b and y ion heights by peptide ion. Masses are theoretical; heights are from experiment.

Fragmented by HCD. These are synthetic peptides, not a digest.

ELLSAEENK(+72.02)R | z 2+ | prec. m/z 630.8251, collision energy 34
175.1190	100	y1
243.1339	37	b2
375.2350	10	y2
489.2780	9	y3
618.3206	10	y4
747.3632	18	y5
818.4003	14	y6
905.4323	43	y7
1018.5164	18	y8

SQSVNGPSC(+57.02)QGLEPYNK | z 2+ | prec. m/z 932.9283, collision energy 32
147.1128	4	y1
216.0979	33	b2
261.1557	20	y2
303.1299	19	b3
402.1983	2	b4
424.2191	6	y3
516.2413	3	b5
521.2719	100	y4
573.2627	4	b6
646.8006	6	y11++
650.3144	16	y5
675.3113	5	y12++
732.3328	4	y13++
763.3985	4	y6
781.8670	1	y14++
820.4199	15	y7
825.3831	1	y15++
948.4785	4	y8
1108.5092	5	y9
1195.5413	3	y10
1292.5940	17	y11
1344.5848	3	b13
1349.6155	21	y12
1463.6583	16	y13
1562.7268	2	y14
1649.7588	1	y15

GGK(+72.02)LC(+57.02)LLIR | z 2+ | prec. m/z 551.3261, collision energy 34
115.0502	3	b2
175.1190	33	y1
288.2030	2	y2
315.1663	100	b3
428.2504	24	b4
464.2702	3	b8++
927.5332	4	b8
1044.6234	6	y8

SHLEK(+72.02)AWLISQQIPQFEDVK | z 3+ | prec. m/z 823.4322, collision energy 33
147.1128	25	y1
225.0982	11	b2
246.1812	12	y2
338.1823	10	b3
383.1925	6	y6++
431.7189	8	y7++
462.7323	8	b7++
519.2744	20	b8++
637.3192	10	y5
667.3409	9	b5
738.3781	39	b6
747.3910	7	b12++
862.4305	100	y7
924.4574	39	b7
975.5146	10	y8
1037.5415	42	b8
1150.6255	16	b9
1318.6637	12	y11